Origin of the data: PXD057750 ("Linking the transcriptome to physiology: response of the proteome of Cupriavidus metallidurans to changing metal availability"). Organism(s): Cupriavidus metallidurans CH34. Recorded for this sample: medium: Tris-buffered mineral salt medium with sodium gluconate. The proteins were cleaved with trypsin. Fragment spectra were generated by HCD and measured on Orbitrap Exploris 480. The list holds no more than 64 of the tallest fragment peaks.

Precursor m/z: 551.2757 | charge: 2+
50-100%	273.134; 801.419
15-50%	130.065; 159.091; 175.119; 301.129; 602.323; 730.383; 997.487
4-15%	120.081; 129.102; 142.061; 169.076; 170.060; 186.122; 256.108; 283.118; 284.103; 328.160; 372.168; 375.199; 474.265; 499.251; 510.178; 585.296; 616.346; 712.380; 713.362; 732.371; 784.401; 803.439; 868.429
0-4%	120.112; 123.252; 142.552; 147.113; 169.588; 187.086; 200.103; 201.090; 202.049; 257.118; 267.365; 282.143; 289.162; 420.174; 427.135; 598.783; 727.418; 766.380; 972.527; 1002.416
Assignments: W immonium (159.091), y1 (175.119), int(AQ) (200.103), a2 (273.134), b2-H2O (283.118), b2-NH3 (284.103), b2 (301.129), int(AQQ) (328.160), b3 (372.168), y3 (375.199), y4 (474.265), y5-NH3 (585.296), y5 (602.323), y6-NH3 (713.362), y6 (730.383), y7 (801.419)
First choice: NWAQQVAER [almost certain, 99%]
Molecular formula: C47H72N16O15
Precursor mass error: +0.5 ppm
Protein: Phosphoribosylformylglycinamidine synthase (purL, Q1LM77)
Order not shown by the fragments: N1-W2, A7-E8